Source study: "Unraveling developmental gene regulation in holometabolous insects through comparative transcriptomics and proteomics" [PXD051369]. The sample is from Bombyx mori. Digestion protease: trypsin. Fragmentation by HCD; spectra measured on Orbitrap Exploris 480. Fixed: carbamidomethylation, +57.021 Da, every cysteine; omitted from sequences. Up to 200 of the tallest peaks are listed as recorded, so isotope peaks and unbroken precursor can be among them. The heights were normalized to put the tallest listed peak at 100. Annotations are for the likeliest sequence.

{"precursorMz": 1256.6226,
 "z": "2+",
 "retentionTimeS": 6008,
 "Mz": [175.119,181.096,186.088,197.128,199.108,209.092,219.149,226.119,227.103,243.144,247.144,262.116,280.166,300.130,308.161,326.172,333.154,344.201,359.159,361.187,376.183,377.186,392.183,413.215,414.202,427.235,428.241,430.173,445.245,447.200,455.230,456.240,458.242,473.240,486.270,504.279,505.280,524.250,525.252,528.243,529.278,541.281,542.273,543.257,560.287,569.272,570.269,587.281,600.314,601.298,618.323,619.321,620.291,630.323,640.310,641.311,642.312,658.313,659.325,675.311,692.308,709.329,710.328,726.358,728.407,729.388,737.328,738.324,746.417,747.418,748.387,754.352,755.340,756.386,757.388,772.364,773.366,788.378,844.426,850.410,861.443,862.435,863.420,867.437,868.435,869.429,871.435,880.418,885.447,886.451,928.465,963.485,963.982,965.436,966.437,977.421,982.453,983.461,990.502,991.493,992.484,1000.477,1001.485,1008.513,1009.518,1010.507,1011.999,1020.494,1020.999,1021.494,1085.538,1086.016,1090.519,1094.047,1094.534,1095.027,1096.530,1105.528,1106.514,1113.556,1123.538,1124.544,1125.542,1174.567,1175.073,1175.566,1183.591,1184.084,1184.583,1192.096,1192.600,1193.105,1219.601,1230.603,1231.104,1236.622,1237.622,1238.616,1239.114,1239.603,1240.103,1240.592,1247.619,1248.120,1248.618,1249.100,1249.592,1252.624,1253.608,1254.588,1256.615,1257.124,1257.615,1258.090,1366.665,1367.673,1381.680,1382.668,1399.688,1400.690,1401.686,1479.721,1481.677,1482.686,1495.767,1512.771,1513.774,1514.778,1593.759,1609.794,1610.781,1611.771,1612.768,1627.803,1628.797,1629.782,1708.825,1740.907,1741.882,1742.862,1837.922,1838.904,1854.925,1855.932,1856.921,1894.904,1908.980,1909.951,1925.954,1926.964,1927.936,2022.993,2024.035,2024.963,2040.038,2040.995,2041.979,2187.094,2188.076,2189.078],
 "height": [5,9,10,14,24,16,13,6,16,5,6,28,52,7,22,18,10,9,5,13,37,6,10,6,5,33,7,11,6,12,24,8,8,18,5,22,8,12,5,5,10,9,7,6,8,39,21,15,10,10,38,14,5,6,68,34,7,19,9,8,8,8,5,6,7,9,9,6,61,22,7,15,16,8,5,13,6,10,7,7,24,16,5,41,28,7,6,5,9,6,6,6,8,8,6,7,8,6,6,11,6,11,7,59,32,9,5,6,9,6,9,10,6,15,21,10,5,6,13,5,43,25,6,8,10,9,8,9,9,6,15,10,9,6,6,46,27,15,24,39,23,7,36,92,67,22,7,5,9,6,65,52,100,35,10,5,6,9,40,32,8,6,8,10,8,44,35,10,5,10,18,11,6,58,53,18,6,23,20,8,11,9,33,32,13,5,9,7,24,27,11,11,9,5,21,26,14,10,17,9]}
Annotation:
376.18 → y3
504.28 → y4
618.32 → y5
746.42 → y6
861.44 → y7
1008.51 → y8
1123.54 → y9
1236.62 → y10
1399.69 → y11
1512.77 → y12
1627.80 → y13
1854.93 → y15
1925.95 → y16
963.49 → y16++
2187.09 → y18
1094.05 → y18++
1192.10 → y20++
227.10 → b2
326.17 → b3
473.24 → b4
587.28 → b5
772.36 → b7
885.45 → b8
1000.48 → b9
1113.56 → b10
359.16 → y3-NH3
486.27 → y4-H2O
600.31 → y5-H2O
601.30 → y5-NH3
728.41 → y6-H2O
729.39 → y6-NH3
844.43 → y7-NH3
990.50 → y8-H2O
991.49 → y8-NH3
1105.53 → y9-H2O
1106.51 → y9-NH3
1219.60 → y10-NH3
1381.68 → y11-H2O
1382.67 → y11-NH3
1609.79 → y13-H2O
1610.78 → y13-NH3
862.44 → y14-NH3++
2022.99 → y17-NH3
1012.00 → y17-NH3++
1085.54 → y18-NH3++
209.09 → b2-H2O
308.16 → b3-H2O
455.23 → b4-H2O
569.27 → b5-H2O
640.31 → b6-H2O
754.35 → b7-H2O
755.34 → b7-NH3
867.44 → b8-H2O
1096.53 → b10-NH3
1174.57 → b20-H2O++
199.11 → a2
445.25 → a4
1247.62 → p-H2O++
1248.12 → p-NH3++
1256.62 → p++
186.09 → internal-NA
197.13 → internal-PV
219.15 → internal-VF-CO
243.14 → internal-KN
247.14 → internal-VF
300.13 → internal-NAN
333.15 → internal-FNA
361.19 → internal-VFN
392.18 → internal-DLY
413.22 → internal-NANI
414.20 → internal-ANID
447.20 → internal-FNAN
458.24 → internal-PVFN
529.28 → internal-PVFNA
377.19 → y3 isotope
505.28 → y4 isotope
619.32 → y5 isotope
641.31 → b6-H2O isotope
642.31 → b6-H2O 2nd isotope
747.42 → y6 isotope
773.37 → b7 isotope
868.44 → b8-H2O isotope
886.45 → b8 isotope
963.98 → y16++ isotope
1001.49 → b9 isotope
1009.52 → y8 isotope
1124.54 → y9 isotope
1125.54 → y9 2nd isotope
1175.07 → b20-H2O++ isotope
1175.57 → b20-H2O++ 2nd isotope
1192.60 → y20++ isotope
1193.11 → y20++ 2nd isotope
1237.62 → y10 isotope
1238.62 → y10 2nd isotope
1248.62 → p-NH3++ isotope
1257.12 → p++ isotope
1257.62 → p++ 2nd isotope
1400.69 → y11 isotope
1401.69 → y11 2nd isotope
1513.77 → y12 isotope
1514.78 → y12 2nd isotope
1611.77 → y13-NH3 isotope
1612.77 → y13-NH3 2nd isotope
1628.80 → y13 isotope
1855.93 → y15 isotope
1856.92 → y15 2nd isotope
1926.96 → y16 isotope
Possible identities:
* EPVFNANIDLYLDFDKNKNDK (99%)
Modified residues: none; Elemental formula: C113H170N28O37; Calculated mass: 2511.2282 Da; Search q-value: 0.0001; Precursor neutral mass: 2511.231 Da